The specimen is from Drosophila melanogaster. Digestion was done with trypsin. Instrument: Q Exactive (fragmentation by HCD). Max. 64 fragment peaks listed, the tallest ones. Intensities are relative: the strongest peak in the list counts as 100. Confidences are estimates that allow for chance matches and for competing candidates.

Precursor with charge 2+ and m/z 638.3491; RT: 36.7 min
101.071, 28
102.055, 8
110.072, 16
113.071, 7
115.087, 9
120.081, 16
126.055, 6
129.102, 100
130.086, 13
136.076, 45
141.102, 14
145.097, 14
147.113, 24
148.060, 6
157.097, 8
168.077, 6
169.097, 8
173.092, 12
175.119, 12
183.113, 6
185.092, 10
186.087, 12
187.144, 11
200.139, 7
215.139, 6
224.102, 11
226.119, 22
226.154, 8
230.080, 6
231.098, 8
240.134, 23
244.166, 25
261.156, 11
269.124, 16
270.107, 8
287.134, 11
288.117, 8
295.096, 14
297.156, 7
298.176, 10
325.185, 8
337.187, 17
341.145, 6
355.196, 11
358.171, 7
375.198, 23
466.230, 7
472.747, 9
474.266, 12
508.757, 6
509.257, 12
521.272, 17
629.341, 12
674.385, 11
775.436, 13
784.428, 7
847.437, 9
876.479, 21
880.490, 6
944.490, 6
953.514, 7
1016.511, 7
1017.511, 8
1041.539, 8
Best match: QGTITTSLVNNK - 99%
Mods: none | Matched intensity: 39% | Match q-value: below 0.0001 | Source protein: Dynactin subunit 2 (DCTN2-p50, Q7K2D2) | Organism: Drosophila melanogaster | Precursor neutral mass: 1274.684 Da | Order not shown by the fragments: Q1-G2, S7-L8
Interpreted peaks: 101.071 a1 | 129.102 y1-H2O | 130.086 y1-NH3 | 147.113 y1 | 168.077 b2-H2O | 186.087 b2 | 261.156 y2 | 269.124 b3-H2O | 270.107 b3-NH3 | 287.134 b3 | 358.171 y3-NH3 | 375.198 y3 | 474.266 y4 | 629.341 parent-H2O++ | 674.385 y6 | 775.436 y7 | 876.479 y8